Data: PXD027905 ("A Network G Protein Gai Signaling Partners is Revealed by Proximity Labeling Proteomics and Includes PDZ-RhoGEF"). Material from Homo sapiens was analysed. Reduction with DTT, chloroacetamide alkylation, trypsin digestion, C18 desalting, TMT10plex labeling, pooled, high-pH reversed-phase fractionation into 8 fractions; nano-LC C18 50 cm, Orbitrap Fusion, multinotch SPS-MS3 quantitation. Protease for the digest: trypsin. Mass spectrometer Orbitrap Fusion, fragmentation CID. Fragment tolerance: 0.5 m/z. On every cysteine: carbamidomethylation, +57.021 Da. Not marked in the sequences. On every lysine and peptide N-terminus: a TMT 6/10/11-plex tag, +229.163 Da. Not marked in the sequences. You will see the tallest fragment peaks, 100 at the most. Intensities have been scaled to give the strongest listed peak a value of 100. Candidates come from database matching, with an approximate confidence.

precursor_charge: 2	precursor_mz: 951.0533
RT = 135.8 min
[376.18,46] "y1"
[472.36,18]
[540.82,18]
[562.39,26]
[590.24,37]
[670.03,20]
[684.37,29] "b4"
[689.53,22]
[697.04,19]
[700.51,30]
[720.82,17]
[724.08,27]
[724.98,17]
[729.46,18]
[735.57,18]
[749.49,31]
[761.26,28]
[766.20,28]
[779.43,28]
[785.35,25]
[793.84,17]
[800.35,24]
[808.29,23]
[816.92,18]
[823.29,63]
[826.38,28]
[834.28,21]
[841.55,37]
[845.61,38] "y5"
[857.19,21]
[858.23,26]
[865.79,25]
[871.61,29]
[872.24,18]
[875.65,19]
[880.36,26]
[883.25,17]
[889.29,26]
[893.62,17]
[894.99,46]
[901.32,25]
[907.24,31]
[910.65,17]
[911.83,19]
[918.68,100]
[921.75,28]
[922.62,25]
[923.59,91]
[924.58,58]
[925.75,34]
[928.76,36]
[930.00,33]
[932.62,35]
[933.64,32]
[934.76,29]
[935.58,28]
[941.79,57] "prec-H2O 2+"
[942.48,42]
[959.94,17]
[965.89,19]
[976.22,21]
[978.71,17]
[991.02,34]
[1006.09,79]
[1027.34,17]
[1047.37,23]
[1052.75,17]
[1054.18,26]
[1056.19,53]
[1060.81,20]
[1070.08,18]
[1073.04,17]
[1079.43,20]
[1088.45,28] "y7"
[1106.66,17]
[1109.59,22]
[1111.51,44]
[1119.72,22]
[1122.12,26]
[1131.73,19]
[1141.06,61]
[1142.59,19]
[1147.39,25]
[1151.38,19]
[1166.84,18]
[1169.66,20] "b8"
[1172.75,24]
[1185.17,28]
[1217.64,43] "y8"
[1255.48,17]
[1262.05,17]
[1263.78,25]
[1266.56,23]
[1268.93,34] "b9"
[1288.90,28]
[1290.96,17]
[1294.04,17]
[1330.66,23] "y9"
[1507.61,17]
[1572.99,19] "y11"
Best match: VEILENEIVQEK
Estimated probability: 90%
Not ruled out: n/a
Calculated mass: 1900.0923 Da; Precursor mass error: -0.1 ppm; Share of listed intensity explained: 12%; Cleavages seen: 8 of 11; Observed mass: 1900.092 Da; Order not fixed by the main ion series: E2-I3, N6-E7, Q10-E11